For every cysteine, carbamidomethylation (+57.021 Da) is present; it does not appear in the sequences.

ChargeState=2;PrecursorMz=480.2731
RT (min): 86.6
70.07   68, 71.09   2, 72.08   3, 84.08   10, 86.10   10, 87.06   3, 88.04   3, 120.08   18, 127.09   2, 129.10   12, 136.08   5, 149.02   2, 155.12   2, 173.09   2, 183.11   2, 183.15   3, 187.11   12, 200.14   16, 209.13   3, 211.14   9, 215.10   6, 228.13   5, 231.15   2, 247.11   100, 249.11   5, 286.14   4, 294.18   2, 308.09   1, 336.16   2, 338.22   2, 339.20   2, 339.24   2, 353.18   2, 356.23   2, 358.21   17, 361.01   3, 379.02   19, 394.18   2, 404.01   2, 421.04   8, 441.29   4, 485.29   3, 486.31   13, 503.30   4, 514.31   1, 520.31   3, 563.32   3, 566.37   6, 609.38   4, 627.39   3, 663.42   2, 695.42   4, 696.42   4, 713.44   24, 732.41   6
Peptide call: NLKPLFPM, probability 90%
Formula: C46H74N10O10S; Precursor error: +0.7 ppm; Intensity explained: 70%; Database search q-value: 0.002; Neutral mass: 958.532 Da; Specificity: one end was not made by the enzyme
Ions assigned: immonium P at 70.07 | immonium K-17 at 84.08 | immonium L/I at 86.10 | a1 at 87.06 | immonium F at 120.08 | internal PL-28 at 183.15 | a2 at 200.14 | internal PL at 211.14 | b2 at 228.13 | y2 at 247.11 | b3-18 at 338.22 | b3-17 at 339.20 | internal LKP at 339.24 | b3 at 356.23 | internal PLF at 358.21 | y3 at 394.18 | internal KPLF at 486.31 | b5 at 566.37 | b6-18 at 695.42 | b6 at 713.44 | y6 at 732.41

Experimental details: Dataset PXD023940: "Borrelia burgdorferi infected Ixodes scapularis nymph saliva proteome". The study identifies saliva proteins secreted by Ixodes scapularis nymph ticks, uninfected or infected with Borrelia burgdorferi, to find candidates linked to Lyme disease transmission. Saliva was collected non-invasively from unfed nymphs, from nymphs fed on rabbits every 12 h through 72 h, and from replete-fed nymphs. Each time point was analysed by LC-MS/MS in triplicate. Sample details: organism: Ixodes scapularis; material: saliva. Protease: trypsin. The instrument was Q Exactive.